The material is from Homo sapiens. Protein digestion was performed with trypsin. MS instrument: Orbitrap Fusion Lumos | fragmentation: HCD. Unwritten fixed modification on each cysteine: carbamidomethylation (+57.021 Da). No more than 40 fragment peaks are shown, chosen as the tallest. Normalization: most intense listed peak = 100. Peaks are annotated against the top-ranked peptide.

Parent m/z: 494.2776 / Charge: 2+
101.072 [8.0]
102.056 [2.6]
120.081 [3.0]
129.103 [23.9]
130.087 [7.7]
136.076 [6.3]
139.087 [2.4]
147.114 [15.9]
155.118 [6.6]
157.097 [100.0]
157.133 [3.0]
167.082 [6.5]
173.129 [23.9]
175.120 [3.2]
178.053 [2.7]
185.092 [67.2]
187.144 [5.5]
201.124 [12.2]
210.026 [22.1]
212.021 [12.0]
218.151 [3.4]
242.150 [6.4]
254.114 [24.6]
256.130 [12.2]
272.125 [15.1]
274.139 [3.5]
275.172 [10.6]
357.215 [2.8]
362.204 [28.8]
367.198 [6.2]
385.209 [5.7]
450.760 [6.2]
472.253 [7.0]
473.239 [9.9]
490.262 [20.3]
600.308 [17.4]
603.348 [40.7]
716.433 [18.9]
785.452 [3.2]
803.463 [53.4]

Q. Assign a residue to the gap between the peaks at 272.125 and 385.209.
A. Gap of 113.084 observed, consistent with residue mass 113.084 for leucine or isoleucine (L/I).

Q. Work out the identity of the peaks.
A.
147.114,y1
218.151,y2
275.172,y3
362.204,y4
490.262,y5
603.348,y6
716.433,y7
803.463,y8
450.760,y9++
185.092,b2
272.125,b3
385.209,b4
129.103,y1-H2O
130.087,y1-NH3
201.124,y2-NH3
472.253,y5-H2O
473.239,y5-NH3
785.452,y8-H2O
167.082,b2-H2O
254.114,b3-H2O
367.198,b4-H2O
157.097,a2
357.215,a4
242.150,internal LQ
101.072,Q immonium

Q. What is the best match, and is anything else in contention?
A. SPSLLQSGAK (99%)